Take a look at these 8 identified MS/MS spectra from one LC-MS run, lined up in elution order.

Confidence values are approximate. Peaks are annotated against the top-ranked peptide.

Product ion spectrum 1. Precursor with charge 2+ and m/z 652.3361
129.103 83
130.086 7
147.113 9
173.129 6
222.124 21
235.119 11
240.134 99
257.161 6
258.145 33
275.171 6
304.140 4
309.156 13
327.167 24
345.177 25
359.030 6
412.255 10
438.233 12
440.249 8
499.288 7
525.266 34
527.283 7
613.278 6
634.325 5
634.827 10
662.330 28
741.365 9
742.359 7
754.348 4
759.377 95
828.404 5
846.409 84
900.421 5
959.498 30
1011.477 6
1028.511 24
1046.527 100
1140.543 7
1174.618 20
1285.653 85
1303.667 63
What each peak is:
mz,ion
147.113,y1 +K
275.171,y2 +Q
438.233,y3 +Y
525.266,y4 +S
662.330,y5 +H
759.377,y6 +P
846.409,y7 +S
959.498,y8 +I
1046.527,y9 +S
1174.618,y10 +K
258.145,b2 +EK
345.177,b3 +S
129.103,y1-H2O
130.086,y1-NH3
257.161,y2-H2O
741.365,y6-H2O
742.359,y6-NH3
828.404,y7-H2O
1028.511,y9-H2O
240.134,b2-H2O
327.167,b3-H2O
440.249,b4-H2O
527.283,b5-H2O
1303.667,prec
235.119,int PH
Best candidate: EKSISPHSYQK - 99%
Formula: C57H90N16O19 | Calculated monoisotopic mass: 1302.6568 Da | Precursor error: +0.6 ppm | Intensity explained: 81% | Taxon: Plasmodium falciparum

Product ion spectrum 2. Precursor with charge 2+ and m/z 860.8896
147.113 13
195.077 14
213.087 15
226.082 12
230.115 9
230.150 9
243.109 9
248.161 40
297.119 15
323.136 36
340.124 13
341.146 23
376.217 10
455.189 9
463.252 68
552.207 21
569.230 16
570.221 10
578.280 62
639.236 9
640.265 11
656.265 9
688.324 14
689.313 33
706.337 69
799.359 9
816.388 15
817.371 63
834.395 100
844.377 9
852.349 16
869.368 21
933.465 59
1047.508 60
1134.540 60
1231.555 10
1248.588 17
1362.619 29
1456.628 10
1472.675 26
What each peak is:
mz,ion
147.113,y1 +K
248.161,y2 +T
376.217,y3 +Q
463.252,y4 +S
578.280,y5 +D
706.337,y6 +Q
834.395,y7 +Q
933.465,y8 +V
1047.508,y9 +N
1134.540,y10 +S
1248.588,y11 +N
1362.619,y12 +N
230.150,y2-H2O
688.324,y6-H2O
689.313,y6-NH3
816.388,y7-H2O
817.371,y7-NH3
1231.555,y11-NH3
1472.675,y13-H2O
213.087,b2-H2O
341.146,b3-H2O
455.189,b4-H2O
569.230,b5-H2O
570.221,b5-NH3
656.265,b6-H2O
869.368,b8-H2O
230.115,int TQ
243.109,int QN
Best candidate: ETQNNSNVQQDSQTK - 99%
Formula: C66H109N23O31 | Calculated monoisotopic mass: 1719.7660 Da | Precursor error: -0.8 ppm | Intensity explained: 83%

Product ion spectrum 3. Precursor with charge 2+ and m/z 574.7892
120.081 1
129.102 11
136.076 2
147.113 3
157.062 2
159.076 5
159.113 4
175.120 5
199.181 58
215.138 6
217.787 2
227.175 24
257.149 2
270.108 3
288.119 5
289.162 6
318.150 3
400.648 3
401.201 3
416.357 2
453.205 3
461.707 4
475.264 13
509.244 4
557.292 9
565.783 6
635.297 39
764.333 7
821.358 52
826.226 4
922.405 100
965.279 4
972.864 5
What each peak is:
mz,ion
175.120,y1 +R
289.162,y2 +N
475.264,y4 +SV
635.297,y5 +C(+57.02)
318.150,y5^2
764.333,y6 +E
821.358,y7 +G
922.405,y8 +T
461.707,y8^2
227.175,b2 +LL
509.244,y9-H2O^2
199.181,a2
565.783,prec-H2O^2
159.076,int TG
215.138,int LT
270.108,int TGE-H2O
288.119,int TGE
401.201,int LTGE
Best candidate: LLTGEC(+57.02)SVNR - 99%
Formula: C46H81N15O17S | Calculated monoisotopic mass: 1147.5656 Da | Precursor error: -1.5 ppm | Intensity explained: 86% | Taxon: Plasmodium falciparum

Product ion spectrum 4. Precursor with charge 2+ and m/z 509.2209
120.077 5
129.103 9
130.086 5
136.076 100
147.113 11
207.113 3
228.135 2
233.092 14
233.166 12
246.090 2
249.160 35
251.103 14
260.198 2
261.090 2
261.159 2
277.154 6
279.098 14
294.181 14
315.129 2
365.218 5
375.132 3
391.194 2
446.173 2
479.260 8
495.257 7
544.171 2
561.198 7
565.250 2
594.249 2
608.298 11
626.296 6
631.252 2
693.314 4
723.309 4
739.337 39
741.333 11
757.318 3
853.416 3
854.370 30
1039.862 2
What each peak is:
mz,ion
147.113,y1 +K
294.181,y2 +F
365.218,y3 +A
479.260,y4 +N
608.298,y5 +E
739.337,y6 +M
854.370,y7 +D
279.098,b2 +YD
129.103,y1-H2O
130.086,y1-NH3
277.154,y2-NH3
261.090,b2-H2O
251.103,a2
315.129,int ENA
375.132,int MEN
446.173,int MENA
136.076,imm(Y)
Best candidate: YDMENAFK - 99%
Formula: C45H64N10O15S | Calculated monoisotopic mass: 1016.4273 Da | Precursor error: -0.1 ppm | Intensity explained: 67%
Looks chimeric with: YLNMSNFK (2+, m/z 508.75): b3 391.194, y4 495.257, y5 626.296, b6 723.309

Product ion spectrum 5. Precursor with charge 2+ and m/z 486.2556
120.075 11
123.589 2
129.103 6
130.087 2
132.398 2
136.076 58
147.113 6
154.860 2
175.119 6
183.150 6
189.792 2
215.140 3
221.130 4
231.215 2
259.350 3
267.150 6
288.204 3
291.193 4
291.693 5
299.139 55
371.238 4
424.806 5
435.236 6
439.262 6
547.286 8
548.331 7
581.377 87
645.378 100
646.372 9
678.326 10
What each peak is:
mz,ion
175.119,y1 +R
288.204,y2 +I
435.236,y3 +M(+15.99)
548.331,y4 +L
645.378,y5 +P
371.238,y3-CH4SO
581.377,y5-CH4SO
299.139,a2
136.076,imm(Y)
Best candidate: YYPLM(+15.99)IR - 98%
Formula: C46H70N10O11S | Calculated monoisotopic mass: 970.4946 Da | Precursor error: +2.1 ppm | Intensity explained: 76% | Taxon: Plasmodium falciparum

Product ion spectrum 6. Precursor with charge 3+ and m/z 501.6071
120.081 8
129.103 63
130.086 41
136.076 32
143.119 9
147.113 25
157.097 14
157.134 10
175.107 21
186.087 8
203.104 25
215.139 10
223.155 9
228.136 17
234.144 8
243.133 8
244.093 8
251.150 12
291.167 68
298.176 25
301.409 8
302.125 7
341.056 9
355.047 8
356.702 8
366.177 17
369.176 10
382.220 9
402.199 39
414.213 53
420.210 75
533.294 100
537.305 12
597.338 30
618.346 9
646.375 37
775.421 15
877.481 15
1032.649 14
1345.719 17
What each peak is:
mz,ion
147.113,y1 +K
234.144,y2 +S
291.167,y3 +G
420.210,y4 +E
533.294,y5 +I
646.375,y6 +L
775.421,y7 +E
203.104,b2 +TT
129.103,y1-H2O
130.086,y1-NH3
402.199,y4-H2O
298.176,b3-H2O
175.107,a2
186.087,int AN
215.139,int TI
228.136,int NI
243.133,int EL
244.093,int NE
Best candidate: TTIANINELIEGSK - 99%
Formula: C64H111N17O24 | Calculated monoisotopic mass: 1501.7988 Da | Precursor error: +0.5 ppm | Intensity explained: 65% | Taxon: Plasmodium falciparum

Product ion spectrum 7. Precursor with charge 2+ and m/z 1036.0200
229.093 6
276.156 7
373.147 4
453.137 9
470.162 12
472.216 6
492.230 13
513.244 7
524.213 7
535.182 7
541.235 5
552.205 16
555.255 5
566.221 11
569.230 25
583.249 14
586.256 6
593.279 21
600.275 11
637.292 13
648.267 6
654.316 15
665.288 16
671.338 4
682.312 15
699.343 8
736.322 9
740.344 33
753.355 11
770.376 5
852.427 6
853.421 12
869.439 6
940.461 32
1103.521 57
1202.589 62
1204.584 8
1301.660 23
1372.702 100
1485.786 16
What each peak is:
mz,ion
276.156,y2 +EK
492.230,y4 +SE
593.279,y5 +T
740.344,y6 +F
853.421,y7 +I
940.461,y8 +S
1103.521,y9 +Y
1202.589,y10 +V
1301.660,y11 +V
1372.702,y12 +A
1485.786,y13 +I
472.216,b5
586.256,b6 +N
699.343,b7 +I
770.376,b8 +A
869.439,b9 +V
569.230,b6-NH3
682.312,b7-NH3
753.355,b8-NH3
852.427,b9-NH3
229.093,int NN
373.147,int SGNN
Best candidate: VSGNNNIAVVYSIFTSEEK - 99%
Formula: C91H143N23O32 | Calculated monoisotopic mass: 2070.0269 Da | Precursor error: -0.7 ppm | Intensity explained: 73% | Taxon: Plasmodium falciparum

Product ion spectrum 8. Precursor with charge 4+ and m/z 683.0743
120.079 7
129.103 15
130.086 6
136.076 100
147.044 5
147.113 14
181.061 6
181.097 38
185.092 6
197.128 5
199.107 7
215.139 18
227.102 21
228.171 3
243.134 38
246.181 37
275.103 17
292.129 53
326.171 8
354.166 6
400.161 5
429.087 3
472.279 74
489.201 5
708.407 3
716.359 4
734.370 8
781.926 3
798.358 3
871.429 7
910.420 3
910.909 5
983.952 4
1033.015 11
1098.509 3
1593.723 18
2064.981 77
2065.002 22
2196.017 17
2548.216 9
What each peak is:
mz,ion
147.113,y1 +K
246.181,y2 +V
472.279,y4 +PE
734.370,y6 +FD
871.429,y7 +H
2064.981,y17
1033.015,y17^2
2196.017,y18 +M
1098.509,y18^2
292.129,b2 +YQ
129.103,y1-H2O
130.086,y1-NH3
228.171,y2-H2O
716.359,y6-H2O
2548.216,y21-H2O
275.103,b2-NH3
199.107,int PE-CO
215.139,int IE-CO
227.102,int PE
243.134,int IE
326.171,int PEV
400.161,int HFD
120.079,imm(F)
136.076,imm(Y)
Best candidate: YQIEMPEFDKVVESYHFDPEVK - 90%
Formula: C126H181N27O39S | Calculated monoisotopic mass: 2728.2731 Da | Precursor error: -1.8 ppm | Intensity explained: 81% | Taxon: Plasmodium falciparum

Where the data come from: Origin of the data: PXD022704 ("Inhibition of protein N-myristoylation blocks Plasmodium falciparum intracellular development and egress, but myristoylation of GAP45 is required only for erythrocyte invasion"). The biological material was derived from Plasmodium falciparum 3D7. Recorded for this sample: strain: 3D7; material: schizont-stage parasites (saponin-lysed infected erythrocytes); treatment: vehicle (DMSO); time: 11 hours labelling, 34 to 45 hours post-invasion; medium: RPMI 1640 with Albumax II; extract: YnMyr-labelled proteins, neutravidin enriched. The digest was prepared with trypsin. The instrument in this experiment was Q Exactive.